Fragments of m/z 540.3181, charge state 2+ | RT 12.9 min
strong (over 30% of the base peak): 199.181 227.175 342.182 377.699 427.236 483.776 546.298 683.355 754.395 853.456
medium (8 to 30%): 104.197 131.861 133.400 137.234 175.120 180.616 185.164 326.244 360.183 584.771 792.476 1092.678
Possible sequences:
1) LLVAHGNSIR | 99%
Modified residues: none
Formula: C47H82N16O13
Theoretical neutral mass: 1078.6247 Da
Explained intensity: 84%
Bonds covered: 6 of 9
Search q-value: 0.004
Taxon: Eubacterium maltosivorans
Neutral mass: 1078.622 Da
Termini: one end was not made by the enzyme
Order not fixed by the main ion series: G6-I9
Fragment ions: y1 175.120, y5 546.298, y6 683.355, y6^2 342.182, y7 754.395, y7^2 377.699, y8 853.456, y8^2 427.236, y9^2 483.776, b2 227.175, b3 326.244, a2 199.181

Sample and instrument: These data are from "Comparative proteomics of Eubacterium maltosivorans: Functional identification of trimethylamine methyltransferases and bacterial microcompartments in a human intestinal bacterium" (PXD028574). Source organism: Eubacterium maltosivorans. Eubacterium maltosivorans, a human gut bacterium, was grown on different quaternary amines (carnitine, choline, betaine) and a further condition to identify proteins such as trimethylamine methyltransferases and bacterial microcompartment proteins involved in their degradation. Each condition was done in two biological replicates and analysed by shotgun proteomics. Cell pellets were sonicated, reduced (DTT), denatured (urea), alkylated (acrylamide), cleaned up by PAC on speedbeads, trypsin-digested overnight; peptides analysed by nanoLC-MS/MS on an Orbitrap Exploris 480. enzyme=trypsin. Fragmentation by HCD; spectra measured on Orbitrap Exploris 480.